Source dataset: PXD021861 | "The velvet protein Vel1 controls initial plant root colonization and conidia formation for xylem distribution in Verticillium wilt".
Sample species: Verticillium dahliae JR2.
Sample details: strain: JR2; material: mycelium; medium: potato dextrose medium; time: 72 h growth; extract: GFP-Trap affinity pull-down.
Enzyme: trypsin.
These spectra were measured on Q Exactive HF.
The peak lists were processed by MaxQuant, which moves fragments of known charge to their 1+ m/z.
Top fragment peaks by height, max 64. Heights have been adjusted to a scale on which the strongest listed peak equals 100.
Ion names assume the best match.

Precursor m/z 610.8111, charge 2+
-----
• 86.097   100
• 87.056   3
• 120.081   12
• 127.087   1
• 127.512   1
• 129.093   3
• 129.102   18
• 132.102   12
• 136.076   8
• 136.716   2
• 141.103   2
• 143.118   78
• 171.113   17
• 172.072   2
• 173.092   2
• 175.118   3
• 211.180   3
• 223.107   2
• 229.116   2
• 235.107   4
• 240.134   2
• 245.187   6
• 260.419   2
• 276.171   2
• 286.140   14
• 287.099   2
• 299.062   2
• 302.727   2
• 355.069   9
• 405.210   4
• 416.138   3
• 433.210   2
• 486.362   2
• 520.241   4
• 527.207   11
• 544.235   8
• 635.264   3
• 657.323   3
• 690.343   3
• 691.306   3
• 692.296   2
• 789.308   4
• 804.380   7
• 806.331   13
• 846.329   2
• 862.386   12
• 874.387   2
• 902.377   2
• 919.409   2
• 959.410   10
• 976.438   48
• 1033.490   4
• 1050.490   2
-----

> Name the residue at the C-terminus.
Leucine or isoleucine, symbol L/I.

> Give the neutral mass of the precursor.
1219.608 Da, calculated as (m/z − 1.00728) × 2.

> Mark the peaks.
132.102 [y1 +L]; 245.187 [y2 +I]; 171.113 [b2 +GI]; 286.140 [b3 +D]; 433.210 [b4 +F]; 690.343 [b6 +KE]; 862.386 [b8 +DG]; 976.438 [b9 +N]; 1033.490 [y9-NH3]; 959.410 [b9-NH3]; 143.118 [a2]; 405.210 [a4]; 172.072 [internal-GN]; 276.171 [internal-FK]; 287.099 [internal-DGN]; 520.241 [internal-DFKE]; 86.097 [immonium L/I]; 87.056 [immonium N]; 120.081 [immonium F]

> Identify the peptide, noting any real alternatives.
GIDFKEDGNIL (confidence 0.99)

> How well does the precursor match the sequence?
We calculate m/z 610.8115, so the error is -0.7 ppm.

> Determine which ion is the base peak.
It is immonium L/I at m/z 86.097: the immonium ion of leucine or isoleucine.

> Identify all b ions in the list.
b2, b3, b4, b6, b8 and b9.